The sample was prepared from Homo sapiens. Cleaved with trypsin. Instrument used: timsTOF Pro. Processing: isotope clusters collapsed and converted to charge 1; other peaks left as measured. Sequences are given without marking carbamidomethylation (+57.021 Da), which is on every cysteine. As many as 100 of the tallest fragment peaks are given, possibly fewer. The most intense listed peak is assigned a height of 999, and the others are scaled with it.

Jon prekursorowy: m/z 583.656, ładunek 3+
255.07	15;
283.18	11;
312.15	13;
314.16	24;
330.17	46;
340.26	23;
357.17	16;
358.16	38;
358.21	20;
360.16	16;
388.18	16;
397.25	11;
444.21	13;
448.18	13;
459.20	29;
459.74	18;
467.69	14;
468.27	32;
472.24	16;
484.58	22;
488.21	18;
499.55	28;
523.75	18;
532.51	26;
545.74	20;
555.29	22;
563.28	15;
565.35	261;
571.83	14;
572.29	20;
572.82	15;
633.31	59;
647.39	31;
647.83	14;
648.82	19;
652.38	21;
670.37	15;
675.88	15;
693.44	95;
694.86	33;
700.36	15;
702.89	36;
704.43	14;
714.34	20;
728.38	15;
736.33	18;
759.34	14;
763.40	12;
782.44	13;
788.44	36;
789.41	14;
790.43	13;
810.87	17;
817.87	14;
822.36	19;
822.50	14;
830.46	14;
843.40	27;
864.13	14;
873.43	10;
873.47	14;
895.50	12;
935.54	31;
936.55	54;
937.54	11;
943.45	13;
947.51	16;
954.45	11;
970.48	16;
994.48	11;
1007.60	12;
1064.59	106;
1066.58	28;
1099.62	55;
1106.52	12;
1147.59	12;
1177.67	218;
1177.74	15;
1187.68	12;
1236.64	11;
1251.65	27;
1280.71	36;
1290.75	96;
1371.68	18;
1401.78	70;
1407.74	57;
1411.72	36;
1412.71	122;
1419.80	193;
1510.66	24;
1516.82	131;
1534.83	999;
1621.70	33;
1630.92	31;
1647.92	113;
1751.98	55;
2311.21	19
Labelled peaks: 397.25 y3+ | 565.35 y5+ | 693.44 y6+ | 935.54 y8+ | 468.27 y8++ | 1064.59 y9+ | 1177.67 y10+ | 1290.75 y11+ | 1419.80 y12+ | 1534.83 y13+ | 1647.92 y14+ | 330.17 b3+ | 572.29 b5+ | 1401.78 y12-H2O+ | 1516.82 y13-H2O+ | 358.16 internal LDE
Leading candidate: TLDEILENQKPALHK (confidence 99%)
PTMs: none | Elemental formula: C77H129N21O25 | Matched intensity: 58% | Bond coverage: 10 of 14 | Taxon: Homo sapiens | Observed mass: 1747.946 Da